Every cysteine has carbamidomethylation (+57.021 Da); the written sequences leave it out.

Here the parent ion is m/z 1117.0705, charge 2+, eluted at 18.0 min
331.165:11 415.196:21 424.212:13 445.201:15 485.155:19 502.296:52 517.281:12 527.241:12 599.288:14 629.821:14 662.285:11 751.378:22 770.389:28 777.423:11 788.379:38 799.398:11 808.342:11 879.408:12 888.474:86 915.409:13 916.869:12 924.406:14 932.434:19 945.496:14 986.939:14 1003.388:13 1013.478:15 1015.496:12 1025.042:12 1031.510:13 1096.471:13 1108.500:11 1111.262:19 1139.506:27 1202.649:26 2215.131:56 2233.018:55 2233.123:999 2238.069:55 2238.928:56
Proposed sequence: EGSALSAATGSVNTVSGLEGGGALK
How sure: possible, 60%
Alternative assignments: other (possible, 40%)
Peaks accounted for: y6 502.296; b6-H2O 527.241; b9 788.379; y10 888.474; b11 932.434; b12-H2O 1013.478; b12 1031.510; y13 1202.649; prec 2233.123

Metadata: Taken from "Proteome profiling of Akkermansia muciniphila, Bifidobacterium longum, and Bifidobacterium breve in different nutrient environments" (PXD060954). Material from Akkermansia muciniphila ATCC BAA-835 was analysed. The study asks how glycans shape growth and protein expression of Akkermansia muciniphila, Bifidobacterium breve and Bifidobacterium longum in monoculture and pairwise co-culture. Cultures were grown anaerobically for 24 h in BHI base medium alone or with glucose + N-acetylglucosamine, mucin or arabinoxylan, with three biological replicates each, and analysed by label-free proteomics. Sample conditions: strain: ATCC BAA-835; treatment: monoculture; medium: BHI base medium; material: cell pellet; time: 24 h. Proteins were proteolysed with trypsin. These spectra were measured on timsTOF Pro.